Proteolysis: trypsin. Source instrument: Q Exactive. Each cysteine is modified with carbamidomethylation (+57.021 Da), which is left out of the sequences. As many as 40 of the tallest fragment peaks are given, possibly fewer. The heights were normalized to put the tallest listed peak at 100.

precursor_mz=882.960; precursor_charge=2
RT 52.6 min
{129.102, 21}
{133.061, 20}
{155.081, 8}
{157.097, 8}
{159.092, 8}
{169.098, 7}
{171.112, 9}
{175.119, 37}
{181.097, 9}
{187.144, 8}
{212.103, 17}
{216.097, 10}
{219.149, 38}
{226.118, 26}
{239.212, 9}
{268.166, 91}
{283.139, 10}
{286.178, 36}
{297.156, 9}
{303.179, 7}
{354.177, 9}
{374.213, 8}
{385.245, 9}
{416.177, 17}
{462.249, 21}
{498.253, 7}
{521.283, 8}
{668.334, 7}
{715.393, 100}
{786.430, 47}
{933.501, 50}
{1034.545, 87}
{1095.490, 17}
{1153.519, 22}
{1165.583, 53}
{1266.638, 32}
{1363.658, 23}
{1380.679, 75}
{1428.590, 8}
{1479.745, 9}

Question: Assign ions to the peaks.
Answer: 175.119 = y1 +R; 462.249 = y4 +GMV; 715.393 = y7 +PGV; 786.430 = y8 +A; 933.501 = y9 +F; 1034.545 = y10 +T; 1165.583 = y11 +M; 1266.638 = y12 +T; 1380.679 = y13 +N; 1479.745 = y14 +V; 286.178 = b3 +ATL; 385.245 = b4 +V; 1363.658 = y13-NH3; 155.081 = b2-H2O; 268.166 = b3-H2O; 129.102 = int. GV-CO; 157.097 = int. GV; 169.098 = int. AP; 216.097 = int. NT; 226.118 = int. APG

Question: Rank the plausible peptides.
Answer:
1) ATLVNTMTFAPGVGMVR (99%)

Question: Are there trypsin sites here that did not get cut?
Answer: Missed cleavages: none.